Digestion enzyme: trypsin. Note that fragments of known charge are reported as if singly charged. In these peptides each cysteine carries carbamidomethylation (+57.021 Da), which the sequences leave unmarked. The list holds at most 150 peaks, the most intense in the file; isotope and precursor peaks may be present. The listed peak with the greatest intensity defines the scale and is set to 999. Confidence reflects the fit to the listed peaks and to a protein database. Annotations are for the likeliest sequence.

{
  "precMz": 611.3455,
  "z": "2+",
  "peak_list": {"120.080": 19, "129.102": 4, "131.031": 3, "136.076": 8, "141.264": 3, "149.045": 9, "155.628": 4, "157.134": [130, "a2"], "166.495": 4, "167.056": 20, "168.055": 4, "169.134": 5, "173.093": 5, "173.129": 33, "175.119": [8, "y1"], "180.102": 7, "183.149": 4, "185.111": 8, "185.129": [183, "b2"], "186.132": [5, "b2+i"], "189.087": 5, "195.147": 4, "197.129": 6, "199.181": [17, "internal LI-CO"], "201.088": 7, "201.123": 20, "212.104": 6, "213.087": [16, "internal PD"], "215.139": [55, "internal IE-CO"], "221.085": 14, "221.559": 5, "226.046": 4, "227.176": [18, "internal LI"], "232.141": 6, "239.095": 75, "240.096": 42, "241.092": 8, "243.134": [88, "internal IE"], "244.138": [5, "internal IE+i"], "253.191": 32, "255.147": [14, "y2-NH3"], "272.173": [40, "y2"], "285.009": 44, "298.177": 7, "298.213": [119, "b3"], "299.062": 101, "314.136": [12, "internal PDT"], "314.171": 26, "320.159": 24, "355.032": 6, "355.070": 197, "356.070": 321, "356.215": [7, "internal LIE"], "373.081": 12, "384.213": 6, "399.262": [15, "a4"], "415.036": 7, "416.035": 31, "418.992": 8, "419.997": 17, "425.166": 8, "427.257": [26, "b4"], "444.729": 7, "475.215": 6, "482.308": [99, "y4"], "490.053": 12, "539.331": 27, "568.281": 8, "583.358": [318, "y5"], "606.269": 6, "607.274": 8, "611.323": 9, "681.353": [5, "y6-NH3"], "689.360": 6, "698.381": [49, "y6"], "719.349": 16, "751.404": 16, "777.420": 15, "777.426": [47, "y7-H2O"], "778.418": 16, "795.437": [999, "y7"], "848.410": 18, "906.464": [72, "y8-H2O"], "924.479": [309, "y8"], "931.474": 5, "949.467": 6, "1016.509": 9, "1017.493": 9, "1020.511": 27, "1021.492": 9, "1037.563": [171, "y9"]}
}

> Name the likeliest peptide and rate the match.
ALIEPDTPLPR (99%)

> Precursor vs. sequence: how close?
The mass error is 0.0 ppm, as the calculated m/z is 611.3455.